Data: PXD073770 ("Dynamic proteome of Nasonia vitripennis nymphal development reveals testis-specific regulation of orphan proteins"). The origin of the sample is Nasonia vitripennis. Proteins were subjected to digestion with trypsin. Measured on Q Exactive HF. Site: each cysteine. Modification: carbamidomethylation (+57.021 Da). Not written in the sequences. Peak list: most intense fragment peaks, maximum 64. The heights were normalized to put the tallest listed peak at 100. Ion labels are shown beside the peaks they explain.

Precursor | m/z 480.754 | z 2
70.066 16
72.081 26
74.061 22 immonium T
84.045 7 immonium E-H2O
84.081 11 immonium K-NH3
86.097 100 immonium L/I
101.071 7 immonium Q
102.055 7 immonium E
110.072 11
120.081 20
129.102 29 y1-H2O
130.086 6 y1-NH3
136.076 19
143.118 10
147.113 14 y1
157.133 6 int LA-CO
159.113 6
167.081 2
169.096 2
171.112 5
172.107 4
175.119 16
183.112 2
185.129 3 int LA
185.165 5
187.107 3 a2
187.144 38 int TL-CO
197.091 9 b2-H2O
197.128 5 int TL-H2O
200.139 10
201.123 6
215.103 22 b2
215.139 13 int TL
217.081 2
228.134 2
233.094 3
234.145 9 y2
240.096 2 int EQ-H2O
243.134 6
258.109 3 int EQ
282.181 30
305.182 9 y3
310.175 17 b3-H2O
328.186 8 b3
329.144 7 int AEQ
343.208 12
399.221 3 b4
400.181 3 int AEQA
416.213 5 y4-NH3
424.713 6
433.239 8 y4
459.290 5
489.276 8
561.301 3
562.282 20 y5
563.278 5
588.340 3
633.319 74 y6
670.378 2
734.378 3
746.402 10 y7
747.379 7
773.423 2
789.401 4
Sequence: (ac)-ATLAEQASK
Certainty: secure, 99%
PTMs: acetylation on the N-terminus | Molecular formula: C40H69N11O16 | Calculated mass: 959.4924 Da | Explained intensity: 65% | Bonds covered: 7 of 8 | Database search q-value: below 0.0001 | Protein: Exportin-1 (100113768, A0A7M7HDB8) | Location: 2-10 | Protein's organism: Nasonia vitripennis | Observed mass: 959.493 Da | Order not shown by the fragments: A1-T2